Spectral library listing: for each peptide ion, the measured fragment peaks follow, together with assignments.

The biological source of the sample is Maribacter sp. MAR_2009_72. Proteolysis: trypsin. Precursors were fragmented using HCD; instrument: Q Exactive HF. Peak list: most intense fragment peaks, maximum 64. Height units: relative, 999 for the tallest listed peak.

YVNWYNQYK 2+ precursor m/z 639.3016
• 91.0541 [26]
• 101.0707 [31] [Imm-Q]
• 110.0709 [38]
• 119.0487 [26]
• 120.0807 [67]
• 129.1022 [152] [y(1)-H2O]
• 130.0858 [48] [y(1)-NH3]
• 136.0755 [999] [Imm-Y]
• 147.1125 [131] [y(1)]
• 157.1331 [35]
• 159.0917 [39] [Imm-W]
• 169.1333 [40]
• 175.1192 [84]
• 178.0857 [66]
• 183.1490 [501]
• 185.0923 [28]
• 185.1272 [31]
• 201.1232 [27]
• 211.1437 [197]
• 223.1073 [231]
• 226.1181 [56]
• 235.1438 [783] [a(2)]
• 243.1086 [38] [int. NQ]
• 244.1288 [35]
• 251.1017 [127]
• 257.1610 [30]
• 261.1557 [144]
• 263.1385 [193] [b(2)]
• 268.1651 [35]
• 273.1342 [72] [int. NW-CO]
• 285.1906 [28]
• 301.1292 [55] [int. NW]
• 310.1754 [73] [y(2)]
• 330.1429 [53]
• 366.1808 [40]
• 374.2393 [34]
• 377.1815 [94] [b(3)]
• 396.2242 [50]
• 404.2278 [39]
• 406.1716 [49] [int. YNQ]
• 421.2071 [42] [y(3)-NH3]
• 438.2348 [45] [y(3)]
• 461.2720 [98]
• 464.1939 [43] [int. NWY]
• 470.2674 [25]
• 513.7998 [424]
• 535.2470 [47] [y(4)-NH3]
• 552.2772 [119] [y(4)]
• 557.3151 [35]
• 566.3295 [28]
• 631.3770 [140]
• 635.3486 [41]
• 653.3595 [26]
• 715.3402 [275] [y(5)]
• 742.4122 [37]
• 759.4368 [30]
• 799.4316 [43]
• 816.4557 [622]
• 901.4191 [117] [y(6)]
• 911.3990 [27]
• 929.5389 [137]
• 998.4338 [62] [y(7)-NH3]
• 1015.4600 [276] [y(7)]
• 1026.5944 [167]
Est. probability: 0.99

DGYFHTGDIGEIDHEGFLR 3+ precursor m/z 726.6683
• 157.1333 [412]
• 159.0921 [454]
• 173.1288 [287]
• 175.1196 [562] [y(1)]
• 191.1180 [999]
• 201.1233 [550] [int. DI-CO]
• 219.1122 [405]
• 221.0925 [272] [int. GY]
• 229.0938 [274]
• 229.1180 [287] [int. DI]
• 239.1134 [281] [int. HT]
• 250.1197 [440]
• 254.1506 [408]
• 272.1682 [359]
• 274.1032 [290] [int. TGD]
• 278.1145 [323]
• 285.1355 [285] [int. FH]
• 297.1552 [274]
• 336.1188 [492] [b(3)]
• 379.7014 [642] [y(6)(2+)]
• 391.1976 [571]
• 410.2410 [266]
• 437.2134 [328] [y(7)(2+)]
• 492.2926 [870] [y(4)]
• 493.7554 [323] [y(8)(2+)]
• 559.9384 [587]
• 565.9405 [305]
• 566.2737 [406]
• 586.7905 [277] [y(10)(2+)]
• 620.2470 [331] [b(5)]
• 621.3392 [751] [y(5)]
• 643.3336 [470] [y(11)(2+)]
• 717.3613 [332]
• 717.8644 [333]
• 720.6697 [269] [precursor-H2O(3+)]
• 720.9903 [469] [precursor-NH3(3+)]
• 729.3598 [440] [y(13)(2+)]
• 758.3946 [937] [y(6)]
• 779.8753 [669] [y(14)(2+)]
• 831.4102 [603]
• 835.4583 [485]
• 839.3975 [536] [y(15)-H2O(2+)]
• 848.4047 [658] [y(15)(2+)]
• 873.4229 [893] [y(7)]
• 893.3286 [385] [b(8)]
• 898.4477 [310]
• 898.9254 [298]
• 918.4339 [278]
• 921.9456 [284] [y(16)(2+)]
• 930.4744 [673]
• 979.9580 [358]
• 986.5001 [316] [y(8)]
• 1008.4987 [265]
• 1009.4986 [493]
• 1010.5111 [538]
• 1061.5188 [648]
• 1109.5681 [288]
• 1172.5782 [384] [y(10)]
• 1174.6152 [499]
• 1175.6007 [292]
• 1179.5830 [315]
• 1180.5961 [395]
• 1192.4729 [444] [b(11)]
• 1285.6331 [283] [y(11)]
Est. probability: 0.99

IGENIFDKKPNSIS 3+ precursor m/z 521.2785
• 110.0714 [131]
• 120.0807 [576] [Imm-F]
• 129.1022 [999]
• 130.0862 [279]
• 136.0756 [121]
• 143.1180 [102] [a(2)]
• 147.1125 [440]
• 157.1334 [92]
• 159.0760 [99]
• 169.1332 [207]
• 171.1127 [125] [b(2)]
• 175.1192 [97]
• 183.1123 [260]
• 187.0709 [156]
• 199.1808 [110]
• 200.1385 [154]
• 201.1232 [345] [y(2)-H2O]
• 217.1364 [154]
• 228.1344 [86]
• 229.1174 [229]
• 244.0924 [154]
• 294.1808 [285]
• 301.1139 [355] [int. GEN]
• 369.1760 [73]
• 372.1507 [83]
• 386.2028 [181] [a(4)]
• 395.2276 [110]
• 399.2351 [115]
• 414.1966 [190] [b(4)]
• 414.2528 [91]
• 434.7650 [90]
• 441.2503 [179]
• 498.3031 [224]
• 499.2939 [100]
• 517.2585 [130] [y(5)]
• 527.2805 [68] [b(5)]
• 565.3297 [122]
• 569.3052 [141]
• 583.3942 [141]
• 611.3870 [353]
• 631.8347 [75] [y(11)(2+)]
• 649.3569 [79]
• 657.4027 [89]
• 658.3530 [392]
• 680.3442 [84]
• 694.3786 [121]
• 696.3566 [91] [y(12)(2+)]
• 698.3511 [112]
• 699.3990 [137]
• 724.8698 [493] [y(13)(2+)]
• 739.4804 [102]
• 773.4526 [86] [y(7)]
• 783.4378 [83]
• 795.3677 [135]
• 796.3784 [212]
• 812.3923 [493]
• 817.4150 [99]
• 823.4210 [200]
• 888.4731 [105] [y(8)]
• 910.3943 [104]
• 927.4176 [691]
• 930.5024 [212]
• 951.5154 [88]
• 1035.5432 [186] [y(9)]
Est. probability: 0.99

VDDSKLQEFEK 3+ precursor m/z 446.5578
• 101.0711 [127] [Imm-Q]
• 102.0549 [72] [Imm-E]
• 110.0711 [74]
• 120.0808 [326] [Imm-F]
• 129.0911 [54]
• 129.1022 [999] [y(1)-H2O]
• 130.0861 [291] [y(1)-NH3]
• 136.0752 [194]
• 143.1176 [81]
• 147.1126 [612] [y(1)]
• 158.0917 [64]
• 169.0975 [137]
• 175.1188 [433]
• 185.0554 [53]
• 187.0707 [82]
• 187.1075 [181] [a(2)]
• 197.1284 [62]
• 203.0666 [61]
• 204.1341 [106]
• 215.1025 [121] [b(2)]
• 215.1388 [104]
• 216.1335 [124]
• 231.0605 [93]
• 237.1230 [714]
• 242.1488 [68]
• 254.1501 [115]
• 258.1451 [94] [y(2)-H2O]
• 260.1958 [184]
• 265.1180 [68]
• 271.1768 [164]
• 275.1712 [133]
• 276.1562 [58] [y(2)]
• 298.1537 [77]
• 304.0904 [64]
• 331.2333 [65]
• 360.0276 [105]
• 372.1574 [62]
• 388.2596 [54]
• 389.2276 [62]
• 405.2357 [104]
• 423.2228 [108] [y(3)]
• 428.2586 [208]
• 429.2446 [247]
• 461.2551 [101] [y(7)(2+)]
• 501.3293 [199]
• 502.3191 [115]
• 504.7712 [292] [y(8)(2+)]
• 552.2657 [115] [y(4)]
• 562.2839 [152] [y(9)(2+)]
• 611.2882 [53] [y(10)-NH3(2+)]
• 611.3868 [71]
• 612.3713 [217]
• 619.7966 [327] [y(10)(2+)]
• 622.3096 [71]
• 629.3980 [232]
• 645.3695 [50]
• 649.3508 [88]
• 663.3026 [94] [y(5)-NH3]
• 680.3253 [170] [y(5)]
• 693.3463 [91]
• 792.4515 [71]
• 793.4067 [384] [y(6)]
• 921.5040 [49] [y(7)]
• 1008.5322 [47] [y(8)]
Est. probability: 0.99

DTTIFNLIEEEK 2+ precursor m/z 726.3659
• 104.0532 [205]
• 120.0810 [538] [Imm-F]
• 129.1024 [200] [y(1)-H2O]
• 130.0864 [110] [y(1)-NH3]
• 136.0755 [134]
• 143.1180 [71]
• 144.0653 [111]
• 147.1128 [157] [y(1)]
• 149.0745 [104]
• 159.0911 [73]
• 169.1337 [84]
• 171.1126 [81]
• 175.1187 [56]
• 183.1492 [91]
• 187.1442 [356] [int. TI-CO]
• 189.0870 [191] [a(2)]
• 197.1287 [78] [int. TI-H2O]
• 199.0715 [200] [b(2)-H2O]
• 200.1394 [49] [int. NL-CO]
• 201.1238 [58]
• 211.1445 [63]
• 215.1392 [157] [int. TI]
• 217.0814 [105] [b(2)]
• 221.1280 [46]
• 228.1342 [56] [int. NL]
• 234.1438 [64]
• 243.0793 [54]
• 254.1128 [87]
• 256.0927 [48]
• 258.1454 [97] [y(2)-H2O]
• 260.1066 [416]
• 262.1193 [93] [int. FN]
• 276.1553 [110] [y(2)]
• 282.1088 [425]
• 300.1193 [990] [b(3)-H2O]
• 318.1296 [199] [b(3)]
• 341.1451 [87]
• 344.1954 [45]
• 375.2033 [174] [int. IFN]
• 387.1880 [120] [y(3)-H2O]
• 397.2092 [45]
• 405.1994 [103] [y(3)]
• 413.2029 [195] [b(4)-H2O]
• 454.2310 [52]
• 488.2853 [47] [int. IFNL]
• 516.2305 [117] [y(4)-H2O]
• 534.2399 [305] [y(4)]
• 567.7686 [52]
• 630.3582 [222]
• 647.3234 [243] [y(5)]
• 701.3411 [47]
• 731.4066 [129]
• 738.4028 [51]
• 760.4100 [169] [y(6)]
• 844.4836 [55]
• 874.4499 [320] [y(7)]
• 902.0040 [108]
• 945.5338 [59]
• 988.6018 [79]
• 1004.5002 [55] [y(8)-NH3]
• 1021.5200 [999] [y(8)]
• 1134.5898 [195]
• 1235.6522 [101] [y(10)]
• 1236.6782 [65]
Est. probability: 0.99